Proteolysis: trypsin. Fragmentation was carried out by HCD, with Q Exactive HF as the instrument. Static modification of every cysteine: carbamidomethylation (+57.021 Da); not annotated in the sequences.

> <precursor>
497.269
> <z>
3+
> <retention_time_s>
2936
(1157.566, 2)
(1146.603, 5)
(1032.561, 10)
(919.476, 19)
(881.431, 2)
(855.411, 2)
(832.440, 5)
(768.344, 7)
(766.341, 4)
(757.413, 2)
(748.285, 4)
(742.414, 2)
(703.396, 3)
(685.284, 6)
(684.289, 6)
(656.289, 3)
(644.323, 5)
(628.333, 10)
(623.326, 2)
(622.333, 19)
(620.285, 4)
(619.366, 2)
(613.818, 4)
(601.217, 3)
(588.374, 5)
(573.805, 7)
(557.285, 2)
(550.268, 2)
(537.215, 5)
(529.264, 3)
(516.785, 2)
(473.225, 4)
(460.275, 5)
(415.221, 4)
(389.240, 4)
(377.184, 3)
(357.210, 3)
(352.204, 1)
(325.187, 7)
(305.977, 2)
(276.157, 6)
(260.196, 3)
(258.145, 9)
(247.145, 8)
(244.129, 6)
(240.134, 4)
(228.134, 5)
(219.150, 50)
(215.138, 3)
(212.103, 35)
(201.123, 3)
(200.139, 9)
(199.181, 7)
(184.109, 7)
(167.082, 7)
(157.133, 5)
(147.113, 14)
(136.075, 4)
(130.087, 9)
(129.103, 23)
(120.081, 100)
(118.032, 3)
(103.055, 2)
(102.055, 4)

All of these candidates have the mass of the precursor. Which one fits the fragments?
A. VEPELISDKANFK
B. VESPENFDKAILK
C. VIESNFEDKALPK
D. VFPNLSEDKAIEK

Selected: D, VFPNLSEDKAIEK. Count of matched b and y ions: 2 for A, 3 for B, 1 for C and 15 for D.

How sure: very high
Annotated peaks: 102.06 = Imm-E, 120.08 = Imm-F, 129.10 = y1-H2O, 130.09 = y1-NH3, 147.11 = y1, 184.11 = PN-CO internal, 200.14 = KA internal, 201.12 = LS internal, 212.10 = PN internal, 219.15 = a2, 228.13 = NL internal, 244.13 = DK internal, 247.15 = b2, 258.15 = y2-H2O, 276.16 = y2, 325.19 = PNL internal, 352.20 = y6++, 389.24 = y3, 415.22 = y11+++, 460.28 = y4, 516.79 = y9++, 573.81 = y10++, 588.37 = y5, 613.82 = y11-NH3++, 622.33 = y11++, 656.29 = PNLSED internal, 703.40 = y6, 832.44 = y7, 919.48 = y8, 1032.56 = y9, 1146.60 = y10